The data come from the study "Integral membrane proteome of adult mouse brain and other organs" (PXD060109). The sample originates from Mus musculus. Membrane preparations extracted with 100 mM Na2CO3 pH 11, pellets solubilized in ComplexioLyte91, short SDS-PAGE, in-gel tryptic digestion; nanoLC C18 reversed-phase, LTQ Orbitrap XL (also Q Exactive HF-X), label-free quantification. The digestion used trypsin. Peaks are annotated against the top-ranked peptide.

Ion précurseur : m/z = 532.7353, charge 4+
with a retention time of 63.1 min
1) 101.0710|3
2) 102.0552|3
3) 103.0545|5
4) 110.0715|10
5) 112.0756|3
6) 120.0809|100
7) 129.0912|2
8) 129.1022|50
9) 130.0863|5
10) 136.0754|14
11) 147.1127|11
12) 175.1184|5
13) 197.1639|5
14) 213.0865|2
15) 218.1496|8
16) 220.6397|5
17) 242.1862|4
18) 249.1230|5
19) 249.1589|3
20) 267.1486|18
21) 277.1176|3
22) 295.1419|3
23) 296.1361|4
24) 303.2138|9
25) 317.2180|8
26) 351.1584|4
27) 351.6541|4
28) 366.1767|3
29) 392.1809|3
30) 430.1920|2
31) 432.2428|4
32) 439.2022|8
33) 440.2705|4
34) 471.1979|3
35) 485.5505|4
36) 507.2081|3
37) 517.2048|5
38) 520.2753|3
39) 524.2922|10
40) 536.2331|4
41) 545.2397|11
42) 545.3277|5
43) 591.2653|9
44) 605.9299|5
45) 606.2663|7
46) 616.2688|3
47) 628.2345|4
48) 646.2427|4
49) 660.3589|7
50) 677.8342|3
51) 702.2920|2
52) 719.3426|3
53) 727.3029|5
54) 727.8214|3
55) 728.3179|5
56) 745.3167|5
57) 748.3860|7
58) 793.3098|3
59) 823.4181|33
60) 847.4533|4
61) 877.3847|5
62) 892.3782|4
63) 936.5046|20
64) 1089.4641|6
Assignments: Q immonium = 101.0710, E immonium = 102.0552, H immonium = 110.0715, F immonium = 120.0809, y1-H2O = 129.1022, y1-NH3 = 130.0863, Y immonium = 136.0754, y1 = 147.1127, internal PD = 213.0865, y3 2+ = 220.6397, internal FE-CO = 249.1230, a2 = 267.1486, internal FE = 277.1176, b2 = 295.1419, y4 2+ = 296.1361, y2 = 303.2138, y5-NH3 2+ = 351.6541, internal HEV = 366.1767, y7-H2O 2+ = 430.1920, y7 2+ = 439.2022, y3 = 440.2705, y12 3+ = 485.5505, internal ESYH = 517.2048, y9-H2O 2+ = 536.2331, y9 2+ = 545.2397, y4 = 591.2653, y5-NH3 = 702.2920, y12 2+ = 727.8214, y7 = 877.3847, y9 = 1089.4641
Peptide matches:
1. FFESYHEVPDGTQC(triox)HRK, probability 0.90
Modified residues: trioxidation on C14 | Elemental formula: C92H130N26O31S | Precursor error: +0.2 ppm | Share of listed intensity explained: 62% | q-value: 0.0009 | Source protein: NADH dehydrogenase [ubiquinone] 1 alpha subcomplex subunit 11 (Ndufa11, Q9D8B4) | Location: 5-21 | Measured neutral mass: 2126.912 Da | Order taken from the database: E3-Y5, H6-V8, P9-D10, G11-Q13